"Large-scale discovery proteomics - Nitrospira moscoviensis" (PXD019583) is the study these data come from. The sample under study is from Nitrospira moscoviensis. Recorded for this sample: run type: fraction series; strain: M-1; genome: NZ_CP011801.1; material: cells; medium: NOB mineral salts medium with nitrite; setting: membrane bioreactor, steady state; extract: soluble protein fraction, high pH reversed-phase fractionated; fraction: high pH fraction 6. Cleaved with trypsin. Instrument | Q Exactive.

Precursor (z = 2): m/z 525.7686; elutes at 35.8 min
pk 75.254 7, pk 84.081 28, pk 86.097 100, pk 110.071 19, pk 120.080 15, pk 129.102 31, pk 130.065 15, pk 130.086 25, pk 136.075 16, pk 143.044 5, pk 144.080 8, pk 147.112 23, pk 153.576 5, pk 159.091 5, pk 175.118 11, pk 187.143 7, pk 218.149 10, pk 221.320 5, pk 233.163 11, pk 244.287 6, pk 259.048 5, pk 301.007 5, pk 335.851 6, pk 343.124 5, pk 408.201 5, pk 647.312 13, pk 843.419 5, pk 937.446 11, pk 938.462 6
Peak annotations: 86.10 imm L/I; 129.10 y1-18; 84.08 imm K-17; 130.09 y1-17; 147.11 y1; 120.08 imm F; 647.31 b5; 937.45 y7; 233.16 a2; 218.15 y2; 408.20 b6-18^2+; 159.09 imm W
Peptide candidates:
- IFDRDWAK (98%)
PTMs: none
Chemical formula: C49H71N13O13
Theoretical neutral mass: 1049.5294 Da
Error: -6.4 ppm
Cleavages seen: 4 of 7
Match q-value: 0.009